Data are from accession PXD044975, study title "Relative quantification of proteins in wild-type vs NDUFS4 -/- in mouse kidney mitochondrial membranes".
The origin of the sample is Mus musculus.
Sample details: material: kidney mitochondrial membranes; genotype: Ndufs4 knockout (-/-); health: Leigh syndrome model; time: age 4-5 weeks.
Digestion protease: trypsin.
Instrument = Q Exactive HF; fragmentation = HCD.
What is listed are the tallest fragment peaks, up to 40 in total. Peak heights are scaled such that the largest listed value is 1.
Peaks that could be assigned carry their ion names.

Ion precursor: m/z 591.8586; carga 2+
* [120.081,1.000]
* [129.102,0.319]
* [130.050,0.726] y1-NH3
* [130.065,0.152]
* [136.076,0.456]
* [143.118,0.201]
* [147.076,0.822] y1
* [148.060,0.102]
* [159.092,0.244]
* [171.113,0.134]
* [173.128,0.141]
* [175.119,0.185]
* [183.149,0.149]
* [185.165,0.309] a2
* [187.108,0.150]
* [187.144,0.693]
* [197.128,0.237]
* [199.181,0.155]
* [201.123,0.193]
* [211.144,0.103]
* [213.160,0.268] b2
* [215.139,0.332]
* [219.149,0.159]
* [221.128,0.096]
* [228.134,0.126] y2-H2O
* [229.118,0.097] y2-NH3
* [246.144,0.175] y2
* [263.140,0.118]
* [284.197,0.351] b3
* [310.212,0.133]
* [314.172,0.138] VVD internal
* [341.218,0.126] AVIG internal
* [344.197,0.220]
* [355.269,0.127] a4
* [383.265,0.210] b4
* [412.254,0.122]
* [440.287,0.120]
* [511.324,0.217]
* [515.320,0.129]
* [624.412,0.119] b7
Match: IVAVIGAVVDVQ, firm
Mods: none
Calculated monoisotopic mass: 1181.7020 Da
Error: +0.6 ppm
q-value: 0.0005
Source protein: ATP synthase F(1) complex catalytic subunit beta, mitochondrial (Atp5f1b, P56480)
Protein positions: 63-74
Species: Mus musculus
Neutral mass: 1181.703 Da
Specificity: one end was not made by the enzyme
Order not fixed by the main ion series: I1-V2, I5-A7, V8-D10